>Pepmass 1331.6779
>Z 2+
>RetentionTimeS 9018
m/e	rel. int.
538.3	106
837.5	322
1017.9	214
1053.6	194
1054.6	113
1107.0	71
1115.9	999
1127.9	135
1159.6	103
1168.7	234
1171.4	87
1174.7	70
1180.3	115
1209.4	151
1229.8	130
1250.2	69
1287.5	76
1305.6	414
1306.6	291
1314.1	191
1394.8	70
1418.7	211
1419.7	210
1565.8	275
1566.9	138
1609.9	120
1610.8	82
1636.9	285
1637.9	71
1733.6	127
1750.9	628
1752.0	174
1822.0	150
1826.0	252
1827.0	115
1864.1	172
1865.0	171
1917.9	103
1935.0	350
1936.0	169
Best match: FGVEPVVAINAFIHDTDAEVEYVK
P(correct): 0.99
Lower-ranked matches: n/a
Matched intensity: 84%; Bond coverage: 16 of 23; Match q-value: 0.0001; Observed mass: 2661.341 Da
Labelled peaks: {"y4": 538.3, "y7": 837.5, "y9": 1053.6, "y10": 1168.7, "y11": 1305.6, "y12": 1418.7, "y13": 1565.8, "y14": 1636.9, "y15": 1750.9, "y16": 1864.1, "y17": 1935.0, "y18^2": 1017.9, "y20^2": 1115.9, "y21^2": 1180.3, "y22^2": 1229.8, "b15": 1609.9, "b17": 1826.0, "b22^2": 1209.4, "y9+i": 1054.6, "y11+i": 1306.6, "y12+i": 1419.7, "y13+i": 1566.9, "b15+i": 1610.8, "y14+i": 1637.9, "y15+i": 1752.0, "b17+i": 1827.0, "y16+i": 1865.0, "y17+i": 1936.0}

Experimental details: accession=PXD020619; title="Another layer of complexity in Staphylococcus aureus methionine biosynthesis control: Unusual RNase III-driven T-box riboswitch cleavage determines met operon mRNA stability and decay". The sample analysed here came from Staphylococcus aureus subsp. aureus str. Newman. Protease used: trypsin. The fragmentation method was CID. The fragment scans are low resolution (about ±0.5 m/z).